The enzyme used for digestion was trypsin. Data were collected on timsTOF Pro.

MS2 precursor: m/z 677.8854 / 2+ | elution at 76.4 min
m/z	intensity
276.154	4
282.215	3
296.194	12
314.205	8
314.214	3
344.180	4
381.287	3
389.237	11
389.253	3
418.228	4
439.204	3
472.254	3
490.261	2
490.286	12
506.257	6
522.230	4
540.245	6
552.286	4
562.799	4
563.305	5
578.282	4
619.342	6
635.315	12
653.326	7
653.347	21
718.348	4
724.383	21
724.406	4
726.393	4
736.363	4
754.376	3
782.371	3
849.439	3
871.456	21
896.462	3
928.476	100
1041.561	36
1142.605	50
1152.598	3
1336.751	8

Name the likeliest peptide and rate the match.
VLTLGFAYTLEK, probability 99%

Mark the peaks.
- y2+, 276.154
- b3-H2O+, 296.194
- b3+, 314.205
- internal TLE, 344.180
- y3+, 389.237
- y4+, 490.286
- y10-H2O++, 562.799
- y10-H2O++ isotope, 563.305
- y11-H2O++, 619.342
- y5+, 653.347
- y6+, 724.383
- y7+, 871.456
- y8+, 928.476
- y9+, 1041.561
- y10+, 1142.605

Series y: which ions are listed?
y2, y3, y4, y5, y6, y7, y8, y9 and y10.

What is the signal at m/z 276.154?
m/z 276.154 represents y2+, namely the last 2 residues (EK), charge 1+.